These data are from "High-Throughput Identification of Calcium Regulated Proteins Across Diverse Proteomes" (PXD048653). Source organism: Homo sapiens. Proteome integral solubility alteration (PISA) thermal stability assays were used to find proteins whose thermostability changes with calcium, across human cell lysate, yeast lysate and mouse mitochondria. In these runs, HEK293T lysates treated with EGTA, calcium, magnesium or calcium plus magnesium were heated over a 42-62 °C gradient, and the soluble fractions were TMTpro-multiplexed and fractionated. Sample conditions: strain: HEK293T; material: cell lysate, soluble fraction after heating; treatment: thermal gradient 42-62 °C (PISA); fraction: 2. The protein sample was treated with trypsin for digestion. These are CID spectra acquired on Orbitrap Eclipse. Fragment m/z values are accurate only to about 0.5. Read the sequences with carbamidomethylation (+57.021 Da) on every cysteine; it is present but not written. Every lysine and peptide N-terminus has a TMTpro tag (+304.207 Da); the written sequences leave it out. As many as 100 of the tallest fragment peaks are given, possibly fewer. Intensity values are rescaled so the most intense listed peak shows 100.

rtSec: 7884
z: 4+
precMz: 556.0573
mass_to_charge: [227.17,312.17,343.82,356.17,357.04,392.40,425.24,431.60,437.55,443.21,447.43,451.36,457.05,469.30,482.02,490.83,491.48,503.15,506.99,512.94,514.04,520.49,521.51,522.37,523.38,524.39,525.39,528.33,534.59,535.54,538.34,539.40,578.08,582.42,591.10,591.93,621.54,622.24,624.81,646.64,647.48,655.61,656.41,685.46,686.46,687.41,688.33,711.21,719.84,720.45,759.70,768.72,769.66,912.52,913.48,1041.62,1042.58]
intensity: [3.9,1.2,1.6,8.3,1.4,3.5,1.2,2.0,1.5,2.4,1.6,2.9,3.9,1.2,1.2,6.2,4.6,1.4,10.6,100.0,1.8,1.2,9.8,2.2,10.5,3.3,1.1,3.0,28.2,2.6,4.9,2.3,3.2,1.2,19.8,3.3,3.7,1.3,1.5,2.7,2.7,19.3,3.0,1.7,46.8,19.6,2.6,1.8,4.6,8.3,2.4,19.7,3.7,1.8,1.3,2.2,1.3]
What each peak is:
451.36: y1+
490.83: y6++
591.10: y8++
655.61: y9++
719.84: y10++
768.72: y11++
523.38: b2+
686.46: b3+
1041.62: b6+
521.51: b6++
578.08: b7++
621.54: b8++
534.59: y7++ or y2+
524.39: b2+ isotope
687.41: b3+ isotope
1042.58: b6+ isotope
Assignment: AFYPEEISSM(ox)VLT(-h2o)K [fairly confident]
Formula: C90[13C]14H163N17[15N]4O29S | Calculated monoisotopic mass: 2220.1997 Da | Matched intensity: 49% | Backbone bonds with an ion: 8 of 13 | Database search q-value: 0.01 | Measured neutral mass: 2220.200 Da | Order taken from the database: A1-F2, S9-T13